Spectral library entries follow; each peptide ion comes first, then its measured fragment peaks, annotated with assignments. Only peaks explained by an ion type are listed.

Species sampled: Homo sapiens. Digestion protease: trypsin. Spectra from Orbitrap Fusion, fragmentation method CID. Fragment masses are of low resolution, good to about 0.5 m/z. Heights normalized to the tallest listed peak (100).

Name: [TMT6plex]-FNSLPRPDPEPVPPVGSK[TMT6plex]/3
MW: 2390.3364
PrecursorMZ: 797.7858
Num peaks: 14
376.3 6 y1
407.5 10 y6 2+
520.4 4 y3
578.8 100 b8 2+
691.8 15 b10 2+
716.4 4 y5
788.5 12 b5
813.5 22 y6
814.7 7 y6 13C
894.6 4 y7-H2O
1009.6 5 y8
1156.6 3 b8
1235.7 36 y10
1236.7 15 y10 13C
Confidence: very strong, 99%

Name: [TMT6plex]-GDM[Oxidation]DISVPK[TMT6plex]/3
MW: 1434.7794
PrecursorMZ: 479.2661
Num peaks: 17
237.2 21 y2 2+
389.3 33 b5 2+
423.7 34 b6-H2O 2+
432.8 5 b6 2+
473.3 100 y2
474.3 18 y2 13C
659.4 4 y4
660.5 2 y4 13C
664.3 5 b4
665.2 1 b4 13C
777.4 6 b5
846.4 34 b6-H2O
847.4 10 b6-H2O 13C
864.4 3 b6
865.4 2 b6 13C
963.5 7 b7
964.5 4 b7 13C
Confidence: very strong, 98%